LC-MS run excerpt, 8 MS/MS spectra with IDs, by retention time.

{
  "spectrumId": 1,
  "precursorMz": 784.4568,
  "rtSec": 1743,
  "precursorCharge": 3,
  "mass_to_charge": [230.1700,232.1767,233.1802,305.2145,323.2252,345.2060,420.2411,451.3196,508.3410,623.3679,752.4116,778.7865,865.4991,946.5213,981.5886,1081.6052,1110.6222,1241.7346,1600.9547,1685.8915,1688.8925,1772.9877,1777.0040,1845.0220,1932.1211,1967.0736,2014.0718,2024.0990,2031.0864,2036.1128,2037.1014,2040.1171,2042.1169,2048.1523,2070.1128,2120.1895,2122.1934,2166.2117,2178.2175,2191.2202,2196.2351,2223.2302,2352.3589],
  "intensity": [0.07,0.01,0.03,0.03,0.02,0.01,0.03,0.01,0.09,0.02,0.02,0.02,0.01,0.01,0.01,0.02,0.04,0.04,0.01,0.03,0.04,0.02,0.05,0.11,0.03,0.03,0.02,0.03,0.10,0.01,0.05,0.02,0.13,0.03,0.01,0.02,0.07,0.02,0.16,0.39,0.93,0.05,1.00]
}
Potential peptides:
#1 (+304.21)-DK(+304.21)EEGK(+304.21)EDGK(+304.21) | strong
Molecular formula: C77[13C]28H175N17[15N]8O33
Backbone bonds with an ion: 7 of 9
Peak assignments: 305.2145 cleaved tag | 420.2411 b(1) | 451.3196 y(1) | 508.3410 y(2) | 623.3679 y(3) | 752.4116 y(4) | 778.7865 precursor-NH3+++ | 981.5886 b(3) | 1110.6222 b(4) | 1241.7346 y(6) | 1932.1211 y(9)

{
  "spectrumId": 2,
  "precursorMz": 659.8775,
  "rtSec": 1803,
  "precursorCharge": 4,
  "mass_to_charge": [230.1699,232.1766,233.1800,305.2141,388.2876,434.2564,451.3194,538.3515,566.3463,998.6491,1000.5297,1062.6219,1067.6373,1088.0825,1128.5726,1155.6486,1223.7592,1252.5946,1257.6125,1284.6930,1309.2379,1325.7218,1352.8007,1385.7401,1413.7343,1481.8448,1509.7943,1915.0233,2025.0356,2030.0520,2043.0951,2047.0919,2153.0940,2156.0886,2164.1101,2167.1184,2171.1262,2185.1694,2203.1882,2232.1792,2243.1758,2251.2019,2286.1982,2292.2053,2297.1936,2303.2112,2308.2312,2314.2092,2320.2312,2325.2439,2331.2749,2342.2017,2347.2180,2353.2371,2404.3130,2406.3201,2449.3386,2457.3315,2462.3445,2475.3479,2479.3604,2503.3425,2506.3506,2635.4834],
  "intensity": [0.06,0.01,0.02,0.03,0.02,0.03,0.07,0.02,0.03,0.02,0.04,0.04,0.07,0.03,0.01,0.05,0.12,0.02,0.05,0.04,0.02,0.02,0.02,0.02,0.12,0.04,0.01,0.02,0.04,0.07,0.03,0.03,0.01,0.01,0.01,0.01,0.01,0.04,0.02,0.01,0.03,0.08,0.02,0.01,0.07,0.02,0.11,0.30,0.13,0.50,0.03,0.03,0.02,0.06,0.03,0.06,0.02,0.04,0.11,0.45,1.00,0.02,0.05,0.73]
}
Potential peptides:
#1 (+304.21)-ESSK(+304.21)DEEPQK(+304.21)DK(+304.21) | strong
Molecular formula: C89[13C]28H194N20[15N]8O38
Backbone bonds with an ion: 7 of 11
Peak assignments: 305.2141 cleaved tag | 434.2564 b(1) | 451.3194 y(1) | 566.3463 y(2) | 998.6491 y(3) | 1155.6486 b(5) | 1223.7592 y(5) | 1284.6930 b(6) | 1352.8007 y(6) | 1385.7401 a(7) | 1413.7343 b(7) | 1481.8448 y(7)

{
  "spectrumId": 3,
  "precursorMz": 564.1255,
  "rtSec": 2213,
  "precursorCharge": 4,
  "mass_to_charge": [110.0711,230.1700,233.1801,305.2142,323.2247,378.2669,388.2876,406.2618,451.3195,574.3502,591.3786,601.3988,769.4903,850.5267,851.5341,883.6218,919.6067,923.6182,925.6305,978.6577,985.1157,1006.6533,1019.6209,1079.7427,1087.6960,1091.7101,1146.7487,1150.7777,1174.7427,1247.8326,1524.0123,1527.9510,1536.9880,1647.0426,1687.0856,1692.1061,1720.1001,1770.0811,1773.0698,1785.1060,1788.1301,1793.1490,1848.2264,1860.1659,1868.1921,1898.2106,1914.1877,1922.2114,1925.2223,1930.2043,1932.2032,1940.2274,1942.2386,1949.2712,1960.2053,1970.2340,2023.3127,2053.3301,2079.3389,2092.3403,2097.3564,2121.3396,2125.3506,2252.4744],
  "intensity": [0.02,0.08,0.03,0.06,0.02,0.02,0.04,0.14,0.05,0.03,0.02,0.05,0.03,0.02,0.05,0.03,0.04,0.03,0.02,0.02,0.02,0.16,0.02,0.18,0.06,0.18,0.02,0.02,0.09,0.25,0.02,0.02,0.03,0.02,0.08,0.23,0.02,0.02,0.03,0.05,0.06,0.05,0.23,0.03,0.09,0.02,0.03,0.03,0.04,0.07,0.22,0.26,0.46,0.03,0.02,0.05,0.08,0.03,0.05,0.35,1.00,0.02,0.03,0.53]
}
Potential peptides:
#1 (+304.21)-TPAK(+304.21)PAPVK(+304.21)K(+304.21) | very strong
Molecular formula: C80[13C]28H185N17[15N]8O24
Backbone bonds with an ion: 7 of 9
Peak assignments: 305.2142 cleaved tag | 378.2669 a(1) | 406.2618 b(1) | 451.3195 y(1) | 574.3502 b(3) | 883.6218 y(2) | 978.6577 a(4) | 1006.6533 b(4) | 1079.7427 y(4) | 1146.7487 a(6) | 1150.7777 y(5) | 1174.7427 b(6) | 1247.8326 y(6) | 1848.2264 y(9)

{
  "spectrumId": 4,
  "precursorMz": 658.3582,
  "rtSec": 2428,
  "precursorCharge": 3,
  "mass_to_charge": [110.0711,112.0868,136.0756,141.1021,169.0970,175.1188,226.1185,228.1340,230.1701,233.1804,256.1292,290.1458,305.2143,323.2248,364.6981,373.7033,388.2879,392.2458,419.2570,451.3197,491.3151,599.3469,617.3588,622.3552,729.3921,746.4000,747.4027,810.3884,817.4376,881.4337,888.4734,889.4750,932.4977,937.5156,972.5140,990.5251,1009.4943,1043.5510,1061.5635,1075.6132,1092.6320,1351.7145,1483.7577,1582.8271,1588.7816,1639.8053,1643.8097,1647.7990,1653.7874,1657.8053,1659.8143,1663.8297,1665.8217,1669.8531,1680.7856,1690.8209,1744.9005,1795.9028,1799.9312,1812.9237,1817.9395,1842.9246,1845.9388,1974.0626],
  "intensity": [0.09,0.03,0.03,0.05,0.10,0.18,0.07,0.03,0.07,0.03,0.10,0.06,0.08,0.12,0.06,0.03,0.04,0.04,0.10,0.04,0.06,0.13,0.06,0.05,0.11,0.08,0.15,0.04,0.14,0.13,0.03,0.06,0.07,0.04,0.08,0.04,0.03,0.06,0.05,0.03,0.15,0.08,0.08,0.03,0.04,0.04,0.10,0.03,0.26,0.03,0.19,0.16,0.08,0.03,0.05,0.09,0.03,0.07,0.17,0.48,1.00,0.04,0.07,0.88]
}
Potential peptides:
#1 (+304.21)-SVMSGDQLK(+304.21)EDR | strong
Molecular formula: C70[13C]14H143N19[15N]4O28S
Backbone bonds with an ion: 7 of 11
Peak assignments: 112.0868 imm R-NH3 | 175.1188 y(1) | 290.1458 y(2) | 305.2143 cleaved tag | 392.2458 b(1) | 491.3151 b(2) | 622.3552 b(3) | 881.4337 b(6) | 1009.4943 b(7) | 1075.6132 y(6)-NH3 | 1092.6320 y(6) | 1351.7145 y(9)

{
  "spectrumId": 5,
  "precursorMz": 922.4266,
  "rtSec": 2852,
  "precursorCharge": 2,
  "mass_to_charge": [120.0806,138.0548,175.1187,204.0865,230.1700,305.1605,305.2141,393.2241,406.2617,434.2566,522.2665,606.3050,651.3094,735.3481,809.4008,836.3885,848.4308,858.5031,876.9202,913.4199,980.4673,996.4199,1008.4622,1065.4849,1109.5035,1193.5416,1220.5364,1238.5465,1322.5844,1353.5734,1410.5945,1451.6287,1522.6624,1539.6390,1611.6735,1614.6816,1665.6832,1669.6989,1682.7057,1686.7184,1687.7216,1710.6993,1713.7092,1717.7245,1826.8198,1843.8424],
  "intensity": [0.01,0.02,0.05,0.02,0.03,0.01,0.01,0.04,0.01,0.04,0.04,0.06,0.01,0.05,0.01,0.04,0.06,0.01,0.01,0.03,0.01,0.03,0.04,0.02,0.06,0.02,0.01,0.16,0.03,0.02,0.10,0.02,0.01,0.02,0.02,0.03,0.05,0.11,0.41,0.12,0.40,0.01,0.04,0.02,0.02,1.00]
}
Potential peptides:
#1 (+304.21)-EGDELC(+57.02)GQEEAFR | very strong
Molecular formula: C70[13C]7H119N19[15N]2O29S
Backbone bonds with an ion: 12 of 12
Peak assignments: 120.0806 imm F | 175.1187 y(1) | 305.1605 y(2)-NH3 | 305.2141 cleaved tag | 393.2241 y(3) | 406.2617 a(1) | 434.2566 b(1) | 522.2665 y(4) | 606.3050 b(3) | 651.3094 y(5) | 735.3481 b(4) | 836.3885 y(7) | 848.4308 b(5) | 913.4199 precursor-H2O++ | 980.4673 a(6) | 996.4199 y(8) | 1008.4622 b(6) | 1065.4849 b(7) | 1109.5035 y(9) | 1193.5416 b(8) | 1220.5364 y(10)-H2O | 1238.5465 y(10) | 1322.5844 b(9) | 1353.5734 y(11) | 1410.5945 y(12) | 1451.6287 b(10) | 1522.6624 b(11) | 1843.8424 precursor

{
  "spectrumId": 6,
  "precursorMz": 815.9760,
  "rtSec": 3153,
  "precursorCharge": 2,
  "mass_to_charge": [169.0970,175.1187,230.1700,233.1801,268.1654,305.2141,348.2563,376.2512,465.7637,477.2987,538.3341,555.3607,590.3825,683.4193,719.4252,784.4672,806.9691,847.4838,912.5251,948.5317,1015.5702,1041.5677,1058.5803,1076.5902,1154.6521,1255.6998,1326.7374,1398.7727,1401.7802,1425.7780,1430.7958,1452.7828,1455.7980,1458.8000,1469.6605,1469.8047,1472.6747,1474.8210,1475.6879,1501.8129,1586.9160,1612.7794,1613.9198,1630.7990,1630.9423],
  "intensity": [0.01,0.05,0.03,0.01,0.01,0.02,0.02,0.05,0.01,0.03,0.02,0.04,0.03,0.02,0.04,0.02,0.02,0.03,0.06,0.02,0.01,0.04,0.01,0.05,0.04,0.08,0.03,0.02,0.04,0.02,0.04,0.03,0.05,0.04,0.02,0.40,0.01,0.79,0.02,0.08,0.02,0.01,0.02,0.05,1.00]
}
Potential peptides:
#1 (+304.21)-ATLEQTQPAVLR | very strong
Molecular formula: C65[13C]7H124N18[15N]2O22
Backbone bonds with an ion: 8 of 11
Peak assignments: 175.1187 y(1) | 268.1654 internal PAV | 305.2141 cleaved tag | 348.2563 a(1) | 376.2512 b(1) | 477.2987 b(2) | 538.3341 y(5)-NH3 | 555.3607 y(5) | 590.3825 b(3) | 683.4193 y(6) | 719.4252 b(4) | 784.4672 y(7) | 806.9691 precursor-H2O++ | 847.4838 b(5) | 912.5251 y(8) | 948.5317 b(6) | 1041.5677 y(9) | 1058.5803 b(7)-H2O | 1076.5902 b(7) | 1154.6521 y(10) | 1255.6998 y(11) | 1630.9423 precursor

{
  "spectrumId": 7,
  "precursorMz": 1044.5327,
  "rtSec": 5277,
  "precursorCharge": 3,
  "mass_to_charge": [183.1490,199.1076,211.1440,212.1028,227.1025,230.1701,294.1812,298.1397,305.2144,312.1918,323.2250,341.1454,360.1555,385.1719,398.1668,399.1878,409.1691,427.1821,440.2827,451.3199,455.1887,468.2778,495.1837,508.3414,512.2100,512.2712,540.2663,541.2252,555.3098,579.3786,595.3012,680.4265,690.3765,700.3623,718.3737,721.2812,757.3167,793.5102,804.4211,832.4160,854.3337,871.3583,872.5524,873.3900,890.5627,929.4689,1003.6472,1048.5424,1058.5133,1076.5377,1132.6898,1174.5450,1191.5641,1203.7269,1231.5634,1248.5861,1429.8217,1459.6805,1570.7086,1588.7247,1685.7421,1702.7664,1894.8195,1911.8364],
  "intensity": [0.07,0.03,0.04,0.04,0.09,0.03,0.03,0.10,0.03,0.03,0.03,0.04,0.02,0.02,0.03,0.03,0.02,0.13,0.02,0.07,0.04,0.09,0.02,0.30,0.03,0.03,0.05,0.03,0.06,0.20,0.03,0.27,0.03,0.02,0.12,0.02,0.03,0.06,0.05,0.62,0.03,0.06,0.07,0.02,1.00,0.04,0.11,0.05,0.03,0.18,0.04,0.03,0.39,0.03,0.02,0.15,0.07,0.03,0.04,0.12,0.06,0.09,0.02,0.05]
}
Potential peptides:
#1 (+304.21)-YSYNPFDGPNENPEAELPLTAGK(+304.21) | very strong
Molecular formula: C129[13C]14H213N29[15N]4O45
Backbone bonds with an ion: 20 of 22
Peak assignments: 183.1490 internal LP-CO | 199.1076 internal PE-CO | 211.1440 internal LP | 212.1028 internal NP | 227.1025 internal PE | 294.1812 internal PLT-H2O | 298.1397 internal PEA | 305.2144 cleaved tag | 312.1918 internal PLT | 341.1454 internal PNE | 360.1555 internal PFD | 398.1668 internal GPNE | 427.1821 internal PEAE | 440.2827 a(1) | 451.3199 y(1) | 455.1887 internal PNEN | 468.2778 b(1) | 508.3414 y(2) | 540.2663 internal PEAEL | 555.3098 b(2) | 579.3786 y(3) | 680.4265 y(4) | 690.3765 a(3) | 700.3623 b(3)-H2O | 718.3737 b(3) | 793.5102 y(5) | 804.4211 a(4) | 832.4160 b(4) | 872.5524 y(6)-H2O | 890.5627 y(6) | 929.4689 b(5) | 1003.6472 y(7) | 1048.5424 a(6) | 1076.5377 b(6) | 1132.6898 y(8) | 1174.5450 b(7)-NH3 | 1191.5641 b(7) | 1203.7269 y(9) | 1231.5634 b(8)-NH3 | 1248.5861 b(8) | 1429.8217 y(11) | 1459.6805 b(10) | 1570.7086 b(11)-H2O | 1588.7247 b(11) | 1685.7421 b(12)-NH3 | 1702.7664 b(12) | 1911.8364 b(14)-NH3

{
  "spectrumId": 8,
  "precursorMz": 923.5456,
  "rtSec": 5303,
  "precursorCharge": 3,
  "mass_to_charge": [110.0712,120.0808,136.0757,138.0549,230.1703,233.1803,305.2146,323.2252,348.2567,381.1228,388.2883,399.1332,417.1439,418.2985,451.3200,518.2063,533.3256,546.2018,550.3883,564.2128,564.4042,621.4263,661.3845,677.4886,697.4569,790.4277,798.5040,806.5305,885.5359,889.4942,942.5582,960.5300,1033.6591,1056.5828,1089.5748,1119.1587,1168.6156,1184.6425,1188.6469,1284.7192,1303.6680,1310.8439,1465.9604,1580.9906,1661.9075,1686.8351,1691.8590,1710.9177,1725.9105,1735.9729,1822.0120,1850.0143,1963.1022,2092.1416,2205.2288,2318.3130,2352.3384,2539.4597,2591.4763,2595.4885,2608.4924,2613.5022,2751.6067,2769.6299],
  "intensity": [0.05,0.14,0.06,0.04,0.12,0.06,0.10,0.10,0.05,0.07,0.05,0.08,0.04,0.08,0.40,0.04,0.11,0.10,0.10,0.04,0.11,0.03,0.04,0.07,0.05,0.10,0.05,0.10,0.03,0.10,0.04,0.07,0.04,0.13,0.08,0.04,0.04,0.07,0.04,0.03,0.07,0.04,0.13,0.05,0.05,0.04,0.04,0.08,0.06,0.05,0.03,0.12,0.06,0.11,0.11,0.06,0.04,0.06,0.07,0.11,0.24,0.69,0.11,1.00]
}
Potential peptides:
#1 (+304.21)-LDQEVAEVDK(+304.21)NIELLK(+304.21) | very strong
Molecular formula: C105[13C]21H213N23[15N]6O38
Backbone bonds with an ion: 15 of 15
Peak assignments: 305.2146 cleaved tag | 418.2985 b(1) | 451.3200 y(1) | 533.3256 b(2) | 564.4042 y(2) | 661.3845 b(3) | 677.4886 y(3) | 790.4277 b(4) | 806.5305 y(4) | 889.4942 b(5) | 960.5300 b(6) | 1033.6591 y(6) | 1089.5748 b(7) | 1188.6469 b(8) | 1303.6680 b(9) | 1465.9604 y(7) | 1580.9906 y(8) | 1735.9729 b(10) | 1822.0120 a(11) | 1850.0143 b(11) | 1963.1022 b(12) | 2092.1416 b(13) | 2205.2288 b(14) | 2318.3130 b(15)

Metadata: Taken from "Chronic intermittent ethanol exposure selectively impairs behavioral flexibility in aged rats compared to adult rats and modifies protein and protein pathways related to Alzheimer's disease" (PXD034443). Sample organism: Rattus norvegicus. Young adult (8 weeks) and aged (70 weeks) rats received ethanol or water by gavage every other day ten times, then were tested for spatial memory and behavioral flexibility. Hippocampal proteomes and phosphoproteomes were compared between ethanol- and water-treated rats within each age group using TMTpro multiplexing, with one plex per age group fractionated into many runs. Conditions of this sample: material: hippocampus; time: young adult (8 weeks old at start); tmt mix: ethanol gavage and water gavage rats; fraction: 23. Digestion was done with trypsin. The mass spectrometer used for acquisition was Q Exactive HF.